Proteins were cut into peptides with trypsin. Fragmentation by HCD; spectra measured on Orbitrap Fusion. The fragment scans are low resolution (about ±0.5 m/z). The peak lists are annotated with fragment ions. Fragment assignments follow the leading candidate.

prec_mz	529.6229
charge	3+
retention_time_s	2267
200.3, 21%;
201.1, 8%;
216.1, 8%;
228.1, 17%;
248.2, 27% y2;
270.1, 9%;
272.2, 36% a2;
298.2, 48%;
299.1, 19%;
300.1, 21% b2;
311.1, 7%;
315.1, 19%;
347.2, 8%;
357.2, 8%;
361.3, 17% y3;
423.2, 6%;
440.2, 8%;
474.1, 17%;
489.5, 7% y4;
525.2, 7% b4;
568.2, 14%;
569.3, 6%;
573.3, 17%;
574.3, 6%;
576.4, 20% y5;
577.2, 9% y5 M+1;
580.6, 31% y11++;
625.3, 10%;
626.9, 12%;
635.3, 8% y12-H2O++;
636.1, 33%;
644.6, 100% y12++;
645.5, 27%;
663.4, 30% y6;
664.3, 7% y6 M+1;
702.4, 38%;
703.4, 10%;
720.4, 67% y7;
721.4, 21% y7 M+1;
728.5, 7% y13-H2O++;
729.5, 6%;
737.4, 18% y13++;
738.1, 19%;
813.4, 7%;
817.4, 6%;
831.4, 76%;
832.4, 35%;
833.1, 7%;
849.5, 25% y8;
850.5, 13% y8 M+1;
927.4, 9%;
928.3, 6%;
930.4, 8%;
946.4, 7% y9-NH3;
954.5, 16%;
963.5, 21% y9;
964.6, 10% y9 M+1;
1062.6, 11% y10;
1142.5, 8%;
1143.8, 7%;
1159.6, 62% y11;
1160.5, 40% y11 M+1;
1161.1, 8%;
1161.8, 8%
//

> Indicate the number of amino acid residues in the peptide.
Peptide length = 14 residues.

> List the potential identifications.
{"LWKPVNEGSSQITK": 0.99}

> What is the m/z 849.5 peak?
The peak at m/z 849.5 comes from y8, that is, the last 8 residues (EGSSQITK), charge 1+.

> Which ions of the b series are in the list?
b2 and b4.